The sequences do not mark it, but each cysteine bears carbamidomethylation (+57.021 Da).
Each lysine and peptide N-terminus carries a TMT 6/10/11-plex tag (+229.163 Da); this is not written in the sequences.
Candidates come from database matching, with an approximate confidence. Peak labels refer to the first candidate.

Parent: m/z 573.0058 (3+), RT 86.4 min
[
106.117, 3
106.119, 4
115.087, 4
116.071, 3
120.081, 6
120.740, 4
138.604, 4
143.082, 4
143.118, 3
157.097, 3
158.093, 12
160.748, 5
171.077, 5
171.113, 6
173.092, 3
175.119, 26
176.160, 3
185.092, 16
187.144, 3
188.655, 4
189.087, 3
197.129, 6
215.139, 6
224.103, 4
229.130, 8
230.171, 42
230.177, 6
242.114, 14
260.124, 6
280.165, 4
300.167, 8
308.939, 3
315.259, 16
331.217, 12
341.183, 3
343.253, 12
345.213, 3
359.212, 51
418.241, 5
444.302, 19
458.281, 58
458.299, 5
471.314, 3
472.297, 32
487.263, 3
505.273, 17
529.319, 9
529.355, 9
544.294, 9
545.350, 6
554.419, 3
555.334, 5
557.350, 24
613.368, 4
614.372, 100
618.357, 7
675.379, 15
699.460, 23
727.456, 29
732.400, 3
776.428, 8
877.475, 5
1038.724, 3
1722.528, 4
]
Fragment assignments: 115.087 -> int(AA-CO), 143.082 -> int(AA), 143.118 -> int(GI-CO), 157.097 -> int(VG), 158.093 -> y1-NH3, 171.077 -> int(ST-H2O), 171.113 -> int(GI), 173.092 -> int(TA), 175.119 -> y1, 187.144 -> int(LT-CO), 189.087 -> int(ST), 197.129 -> int(LT-H2O), 215.139 -> int(LT), 229.130 -> y2-NH3, 230.171 -> intact tag, 242.114 -> int(TTG-H2O), 260.124 -> int(TTG), 300.167 -> y3-NH3, 315.259 -> a1, 343.253 -> b1, 418.241 -> y4, 458.281 -> b2, 487.263 -> y5-H2O, 505.273 -> y5, 529.355 -> a3, 557.350 -> b3, 614.372 -> b4, 618.357 -> y6, 675.379 -> y7, 699.460 -> a5, 727.456 -> b5, 776.428 -> y8, 877.475 -> y9
Assignment: IDVGILTTGLSTAAR - confident
Elemental formula: C72[13C]4H134N19[15N]O24 | Calculated monoisotopic mass: 1715.9984 Da | Precursor mass error: -1.7 ppm | Matched intensity: 67% | Species: Drosophila melanogaster

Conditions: Sample: Drosophila melanogaster. Sample details: material: whole embryos; time: 3-5 h after egg laying (post-MZT); extract: iPOND streptavidin pull-down of EdU-labelled nascent chromatin; multiplexed conditions: EdU pulse and thymidine chase replicates. Enzyme: trypsin. The fragments were produced by HCD.